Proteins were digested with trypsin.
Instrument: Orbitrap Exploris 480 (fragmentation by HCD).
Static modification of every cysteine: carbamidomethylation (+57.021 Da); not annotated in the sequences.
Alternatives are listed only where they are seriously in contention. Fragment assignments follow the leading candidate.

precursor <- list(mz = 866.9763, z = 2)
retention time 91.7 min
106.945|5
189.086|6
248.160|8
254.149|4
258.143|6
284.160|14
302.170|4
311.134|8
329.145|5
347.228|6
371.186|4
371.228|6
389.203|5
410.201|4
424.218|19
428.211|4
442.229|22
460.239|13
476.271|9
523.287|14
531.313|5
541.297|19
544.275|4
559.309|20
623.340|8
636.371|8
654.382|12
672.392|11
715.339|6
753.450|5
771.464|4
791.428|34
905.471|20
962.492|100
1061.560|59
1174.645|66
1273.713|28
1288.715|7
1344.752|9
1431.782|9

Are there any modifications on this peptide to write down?
None.

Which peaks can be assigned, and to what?
mz,ion
248.160,y2
347.228,y3
476.271,y4
623.340,y5
791.428,y7
905.471,y8
962.492,y9
1061.560,y10
1174.645,y11
1273.713,y12
1344.752,y13
1431.782,y14
189.086,b2
302.170,b3
389.203,b4
460.239,b5
559.309,b6
672.392,b7
771.464,b8
284.160,b3-H2O
442.229,b5-H2O
541.297,b6-H2O
654.382,b7-H2O
753.450,b8-H2O
531.313,a6
258.143,int. SAV
371.228,int. LSAV
544.275,int. PAFEV

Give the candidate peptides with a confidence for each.
STLSAVLVGNPAFEVTK (near certain)